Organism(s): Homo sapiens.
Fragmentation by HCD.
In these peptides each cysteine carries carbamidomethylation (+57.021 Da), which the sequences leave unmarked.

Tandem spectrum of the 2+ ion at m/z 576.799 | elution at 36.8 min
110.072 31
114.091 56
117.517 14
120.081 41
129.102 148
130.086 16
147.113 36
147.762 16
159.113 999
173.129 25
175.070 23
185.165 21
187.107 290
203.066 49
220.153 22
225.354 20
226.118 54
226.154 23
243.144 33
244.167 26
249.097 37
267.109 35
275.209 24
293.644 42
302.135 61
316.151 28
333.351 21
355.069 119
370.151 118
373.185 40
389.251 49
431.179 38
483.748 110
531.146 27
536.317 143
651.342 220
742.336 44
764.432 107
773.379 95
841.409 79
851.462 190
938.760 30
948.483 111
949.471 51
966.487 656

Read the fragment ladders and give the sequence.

Precursor m/z 576.799, charge 2+, neutral mass 1151.583 Da.

With water plus a proton (19.018) as the starting point, the y ladder from the C-terminus reads:
y1 147.113: +128.095 = K
y2 275.209: +128.096 = K
y3 389.251: +114.042 = N
y4 536.317: +147.066 = F
y5 651.342: +115.025 = D
y6 764.432: +113.090 = L/I
y7 851.462: +87.030 = S
y8 966.487: +115.025 = D
Difference between MH+ and the last y ion: 186.10 = perhaps S + V (order unknown)

Reading the b ions from the N-terminus, with a proton (1.007) as the start:
b2 187.107: +186.100 = perhaps S + V (order unknown)
b3 302.135: +115.028 = D

These steps get as far as {186.100}DSLDFNKK, leaving the gaps open. Leu and Ile weigh the same, so both are written L.

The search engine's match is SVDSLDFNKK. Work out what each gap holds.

The gap of 186.100 is SV, calculated 186.100.
Peptide mass: 1151.582 Da (calculated).

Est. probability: 99%
Explained peaks:
m/z 120.08: Imm-F
m/z 129.10: y1-H2O
m/z 130.09: y1-NH3
m/z 147.11: y1
m/z 159.11: a2
m/z 175.07: int. DS-CO
m/z 187.11: b2
m/z 203.07: int. DS
m/z 243.14: int. NK
m/z 275.21: y2
m/z 302.14: b3
m/z 316.15: int. DSL
m/z 389.25: y3
m/z 431.18: int. DSLD
m/z 483.75: y8++
m/z 536.32: y4
m/z 651.34: y5
m/z 764.43: y6
m/z 851.46: y7
m/z 948.48: y8-H2O
m/z 949.47: y8-NH3
m/z 966.49: y8